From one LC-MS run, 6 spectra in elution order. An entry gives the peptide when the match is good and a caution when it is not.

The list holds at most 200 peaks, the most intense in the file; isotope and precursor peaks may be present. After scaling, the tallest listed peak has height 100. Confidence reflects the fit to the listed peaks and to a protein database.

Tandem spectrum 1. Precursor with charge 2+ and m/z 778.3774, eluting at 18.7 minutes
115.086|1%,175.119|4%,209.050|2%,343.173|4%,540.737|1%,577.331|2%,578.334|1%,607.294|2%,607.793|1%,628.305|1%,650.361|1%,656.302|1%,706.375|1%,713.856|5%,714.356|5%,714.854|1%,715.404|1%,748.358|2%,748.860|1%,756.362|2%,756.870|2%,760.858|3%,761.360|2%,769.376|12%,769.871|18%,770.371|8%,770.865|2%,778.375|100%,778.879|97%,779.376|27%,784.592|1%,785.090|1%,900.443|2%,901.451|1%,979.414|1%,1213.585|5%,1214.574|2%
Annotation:
- y1, 175.119
- y5, 577.331
- y6, 706.375
- y7, 900.443
- y10, 1213.585
- y10 2+, 607.294
- y12 2+, 713.856
- b3, 343.173
- b6, 656.302
- b8, 979.414
- b9 2+, 540.737
- a6, 628.305
- precursor-H2O 2+, 769.376
- precursor-NH3 2+, 769.871
- precursor 2+, 778.375
- y5 isotope, 578.334
- y10 2+ isotope, 607.793
- y12 2+ isotope, 714.356
- y12 2+ 2nd isotope, 714.854
- precursor-NH3 2+ isotope, 770.371
- precursor 2+ isotope, 778.879
- precursor 2+ 2nd isotope, 779.376
- y7 isotope, 901.451
Interpretation: EGRPSEH(cam)ETLTSR
Confidence in the match: 0.75
Runners-up: none in contention

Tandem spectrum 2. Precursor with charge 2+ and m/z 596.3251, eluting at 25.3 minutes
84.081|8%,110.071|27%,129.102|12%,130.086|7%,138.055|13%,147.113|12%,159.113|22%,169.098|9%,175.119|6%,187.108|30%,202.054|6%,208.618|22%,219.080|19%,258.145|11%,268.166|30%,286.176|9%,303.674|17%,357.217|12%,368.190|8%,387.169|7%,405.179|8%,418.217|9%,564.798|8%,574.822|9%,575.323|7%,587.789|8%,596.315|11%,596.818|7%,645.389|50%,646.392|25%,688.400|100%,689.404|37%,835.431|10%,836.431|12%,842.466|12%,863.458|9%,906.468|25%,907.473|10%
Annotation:
- y1, 147.113
- y6, 688.400
- y7, 835.431
- y7 2+, 418.217
- y8, 906.468
- b2, 187.108
- b3, 286.176
- b4, 357.217
- y1-H2O, 129.102
- y1-NH3, 130.086
- b2-H2O, 169.098
- b3-H2O, 268.166
- a2, 159.113
- int AM(ox), 219.080
- int SVA, 258.145
- int SVAM(ox), 405.179
- imm K-NH3, 84.081
- y6 isotope, 689.404
- y8 isotope, 907.473
Interpretation: VSVAM(ox)PSSK(carb)VK
Confidence in the match: 0.85
Runners-up: none in contention
Calculated monoisotopic mass: 1190.6329 Da
Bonds covered: 5 of 10
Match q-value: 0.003

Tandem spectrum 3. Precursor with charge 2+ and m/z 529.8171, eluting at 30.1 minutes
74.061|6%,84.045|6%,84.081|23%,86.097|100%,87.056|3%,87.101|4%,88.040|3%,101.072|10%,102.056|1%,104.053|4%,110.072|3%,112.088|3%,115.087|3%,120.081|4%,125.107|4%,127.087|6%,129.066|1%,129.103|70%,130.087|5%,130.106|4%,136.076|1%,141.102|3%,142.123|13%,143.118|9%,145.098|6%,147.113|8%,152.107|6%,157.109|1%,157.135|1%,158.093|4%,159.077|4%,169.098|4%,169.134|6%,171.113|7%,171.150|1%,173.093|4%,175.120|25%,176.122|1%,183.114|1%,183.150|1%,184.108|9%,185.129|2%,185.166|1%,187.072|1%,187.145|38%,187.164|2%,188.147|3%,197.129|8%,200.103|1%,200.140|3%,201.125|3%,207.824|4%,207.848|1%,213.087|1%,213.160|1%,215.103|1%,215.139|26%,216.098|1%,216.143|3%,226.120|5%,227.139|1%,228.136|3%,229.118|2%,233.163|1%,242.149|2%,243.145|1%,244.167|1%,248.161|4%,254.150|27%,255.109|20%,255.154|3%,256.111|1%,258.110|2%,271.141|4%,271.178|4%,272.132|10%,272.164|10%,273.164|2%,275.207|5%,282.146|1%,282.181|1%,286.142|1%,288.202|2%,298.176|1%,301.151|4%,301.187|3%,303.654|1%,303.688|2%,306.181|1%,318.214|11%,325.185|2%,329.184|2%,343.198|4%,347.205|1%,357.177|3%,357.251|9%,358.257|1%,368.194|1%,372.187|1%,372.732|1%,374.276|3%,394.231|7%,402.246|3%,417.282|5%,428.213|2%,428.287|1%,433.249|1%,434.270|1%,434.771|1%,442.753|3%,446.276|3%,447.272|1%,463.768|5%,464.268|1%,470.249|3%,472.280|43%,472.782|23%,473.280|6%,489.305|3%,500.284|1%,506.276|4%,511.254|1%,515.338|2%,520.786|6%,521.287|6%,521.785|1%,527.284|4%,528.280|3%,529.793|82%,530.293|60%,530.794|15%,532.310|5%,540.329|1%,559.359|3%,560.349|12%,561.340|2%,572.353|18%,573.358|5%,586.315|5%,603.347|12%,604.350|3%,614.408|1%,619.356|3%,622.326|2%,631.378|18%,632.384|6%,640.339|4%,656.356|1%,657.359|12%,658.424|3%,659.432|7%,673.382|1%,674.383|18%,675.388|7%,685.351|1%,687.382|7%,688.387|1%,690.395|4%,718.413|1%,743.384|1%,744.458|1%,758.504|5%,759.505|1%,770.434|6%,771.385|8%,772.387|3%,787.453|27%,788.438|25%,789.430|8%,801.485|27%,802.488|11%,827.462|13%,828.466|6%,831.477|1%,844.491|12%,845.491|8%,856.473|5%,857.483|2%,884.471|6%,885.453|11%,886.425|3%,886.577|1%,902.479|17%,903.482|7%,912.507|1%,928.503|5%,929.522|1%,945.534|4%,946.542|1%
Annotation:
- y1, 147.113
- y2, 318.214
- y3, 417.282
- y4, 532.310
- y5, 603.347
- y6, 674.383
- y8, 844.491
- y9, 945.534
- b2, 215.139
- b3, 272.164
- b9, 912.507
- y1-H2O, 129.103
- y1-NH3, 130.087
- y2-NH3, 301.187
- y5-NH3, 586.315
- y6-NH3, 657.359
- y6-NH3 2+, 329.184
- y7-NH3, 770.434
- y8-NH3, 827.462
- y9-NH3, 928.503
- b2-H2O, 197.129
- b3-H2O, 254.150
- a2, 187.145
- a3, 244.167
- int GLA, 242.149
- int AAD, 258.110
- int ADV, 286.142
- int TGLA, 343.198
- int AADV, 357.177
- imm T, 74.061
- imm K-NH3, 84.081
- imm L/I, 86.097
- imm D, 88.040
- imm L/I isotope, 87.101
- y1-H2O isotope, 130.106
- a2 isotope, 188.147
- b2 isotope, 216.143
- b3-H2O isotope, 255.154
- y5 isotope, 604.350
- y6 isotope, 675.388
- y8-NH3 isotope, 828.466
- y8 isotope, 845.491
- y9 isotope, 946.542
Interpretation: LTGLAADVK(carb)K
Confidence in the match: 0.90
Runners-up: none in contention
Calculated monoisotopic mass: 1057.6132 Da
Bonds covered: 9 of 9
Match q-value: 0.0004

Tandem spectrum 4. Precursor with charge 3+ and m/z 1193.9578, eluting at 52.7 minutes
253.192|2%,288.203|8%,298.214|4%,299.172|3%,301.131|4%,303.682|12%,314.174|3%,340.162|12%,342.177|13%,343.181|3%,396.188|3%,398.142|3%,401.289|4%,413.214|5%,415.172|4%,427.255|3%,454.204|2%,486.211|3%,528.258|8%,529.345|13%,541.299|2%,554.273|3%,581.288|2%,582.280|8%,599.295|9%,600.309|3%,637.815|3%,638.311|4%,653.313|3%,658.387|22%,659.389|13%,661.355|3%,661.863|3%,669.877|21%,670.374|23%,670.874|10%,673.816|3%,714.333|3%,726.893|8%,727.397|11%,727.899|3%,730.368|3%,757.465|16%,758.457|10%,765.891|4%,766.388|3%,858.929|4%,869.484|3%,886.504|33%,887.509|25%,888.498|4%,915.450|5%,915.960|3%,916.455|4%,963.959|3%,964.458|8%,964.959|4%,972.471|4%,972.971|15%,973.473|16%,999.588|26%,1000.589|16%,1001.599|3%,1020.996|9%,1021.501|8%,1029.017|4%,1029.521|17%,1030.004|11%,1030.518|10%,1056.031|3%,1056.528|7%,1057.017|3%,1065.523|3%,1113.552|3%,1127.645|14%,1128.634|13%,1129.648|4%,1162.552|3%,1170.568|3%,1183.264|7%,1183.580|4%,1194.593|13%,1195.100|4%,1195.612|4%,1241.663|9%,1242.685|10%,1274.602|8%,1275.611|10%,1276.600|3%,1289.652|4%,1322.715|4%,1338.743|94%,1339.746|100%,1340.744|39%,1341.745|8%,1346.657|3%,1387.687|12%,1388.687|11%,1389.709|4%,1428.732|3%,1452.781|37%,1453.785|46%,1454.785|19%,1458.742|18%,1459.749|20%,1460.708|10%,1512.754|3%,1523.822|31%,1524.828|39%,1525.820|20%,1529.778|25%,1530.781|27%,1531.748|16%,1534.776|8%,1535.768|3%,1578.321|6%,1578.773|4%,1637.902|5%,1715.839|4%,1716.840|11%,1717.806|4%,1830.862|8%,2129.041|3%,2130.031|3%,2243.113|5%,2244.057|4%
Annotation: none made
Interpretation: unknown

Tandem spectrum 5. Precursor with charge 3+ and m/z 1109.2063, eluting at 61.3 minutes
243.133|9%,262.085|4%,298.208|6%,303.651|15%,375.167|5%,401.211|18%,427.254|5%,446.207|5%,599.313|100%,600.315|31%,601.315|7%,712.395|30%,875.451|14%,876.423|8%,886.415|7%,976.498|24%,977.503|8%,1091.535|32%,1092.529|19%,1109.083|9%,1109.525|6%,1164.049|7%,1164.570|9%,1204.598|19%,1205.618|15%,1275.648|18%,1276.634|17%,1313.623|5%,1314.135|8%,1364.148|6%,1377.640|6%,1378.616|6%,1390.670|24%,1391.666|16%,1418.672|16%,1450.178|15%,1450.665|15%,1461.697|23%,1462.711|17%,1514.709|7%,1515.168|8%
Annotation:
- y3, 401.211
- y5, 599.313
- y6, 712.395
- y7, 875.451
- y8, 976.498
- y9, 1091.535
- y10, 1204.598
- y11, 1275.648
- y12, 1390.670
- y13, 1461.697
- y21 2+, 1164.049
- y24 2+, 1313.623
- y25 2+, 1364.148
- y27 2+, 1450.178
- y28 2+, 1514.709
- b3, 298.208
- b4, 427.254
- b9, 886.415
- b14, 1377.640
- int LE, 243.133
- int M(ox)N, 262.085
- int IM(ox)N, 375.167
- y5 isotope, 600.315
- y5 2nd isotope, 601.315
- y8 isotope, 977.503
- y9 isotope, 1092.529
- y24 2+ isotope, 1314.135
- y12 isotope, 1391.666
- y13 isotope, 1462.711
Interpretation: LALEGDTGELGEVAIM(ox)NLADALDTYIPTPER with a sodium ion in place of a proton (+21.982 Da); the site is not settled
Confidence in the match: 0.90
Runners-up: none in contention

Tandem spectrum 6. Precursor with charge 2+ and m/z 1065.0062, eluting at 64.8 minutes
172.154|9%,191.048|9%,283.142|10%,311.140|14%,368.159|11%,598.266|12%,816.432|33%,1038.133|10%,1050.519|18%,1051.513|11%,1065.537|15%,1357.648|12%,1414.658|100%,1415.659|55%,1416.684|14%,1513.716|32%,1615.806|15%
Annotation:
- y9, 816.432
- y11, 1050.519
- y14, 1357.648
- y15, 1414.658
- y16, 1513.716
- b2, 311.140
- b3, 368.159
- b5-H2O, 598.266
- a2, 283.142
- y15 isotope, 1415.659
Interpretation: FYGFTVGGSYSFGGVAGATNR(me)
Confidence in the match: 0.35
Runners-up: none in contention

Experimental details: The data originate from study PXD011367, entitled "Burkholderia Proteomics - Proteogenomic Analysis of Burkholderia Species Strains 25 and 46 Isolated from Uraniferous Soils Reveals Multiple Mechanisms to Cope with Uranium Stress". The sample derives from Burkholderia sp. H5.7(2011). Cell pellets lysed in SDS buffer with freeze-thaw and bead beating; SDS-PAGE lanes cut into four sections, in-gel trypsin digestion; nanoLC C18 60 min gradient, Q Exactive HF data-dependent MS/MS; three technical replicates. Digestion: trypsin.